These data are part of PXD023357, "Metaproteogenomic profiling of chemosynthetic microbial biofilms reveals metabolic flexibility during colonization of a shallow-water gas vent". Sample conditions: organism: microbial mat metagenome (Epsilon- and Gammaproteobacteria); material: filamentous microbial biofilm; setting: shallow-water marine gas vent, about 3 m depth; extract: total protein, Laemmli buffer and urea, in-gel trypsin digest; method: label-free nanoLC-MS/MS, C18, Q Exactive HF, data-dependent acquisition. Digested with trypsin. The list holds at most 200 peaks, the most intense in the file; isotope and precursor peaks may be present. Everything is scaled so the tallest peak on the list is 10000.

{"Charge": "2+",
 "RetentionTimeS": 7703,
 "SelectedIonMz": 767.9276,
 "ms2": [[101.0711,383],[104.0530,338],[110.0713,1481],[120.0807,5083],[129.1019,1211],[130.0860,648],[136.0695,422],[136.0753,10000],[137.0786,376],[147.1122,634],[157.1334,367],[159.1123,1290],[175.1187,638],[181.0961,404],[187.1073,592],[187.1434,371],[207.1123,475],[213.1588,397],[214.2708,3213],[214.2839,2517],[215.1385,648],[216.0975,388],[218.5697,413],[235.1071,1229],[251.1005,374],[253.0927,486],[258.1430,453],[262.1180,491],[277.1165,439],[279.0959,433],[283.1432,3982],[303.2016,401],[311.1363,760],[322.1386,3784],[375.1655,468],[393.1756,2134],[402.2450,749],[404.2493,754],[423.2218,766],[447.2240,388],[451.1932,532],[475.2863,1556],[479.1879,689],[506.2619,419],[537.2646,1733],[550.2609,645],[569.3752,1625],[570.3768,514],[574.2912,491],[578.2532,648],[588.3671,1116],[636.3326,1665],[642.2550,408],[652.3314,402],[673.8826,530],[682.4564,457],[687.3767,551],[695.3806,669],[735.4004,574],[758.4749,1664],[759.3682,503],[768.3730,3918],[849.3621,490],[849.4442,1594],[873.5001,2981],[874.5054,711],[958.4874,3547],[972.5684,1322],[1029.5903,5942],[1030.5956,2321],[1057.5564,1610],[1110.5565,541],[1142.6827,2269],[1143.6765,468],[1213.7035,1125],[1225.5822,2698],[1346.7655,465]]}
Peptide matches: unidentified
Observed mass: 1533.841 Da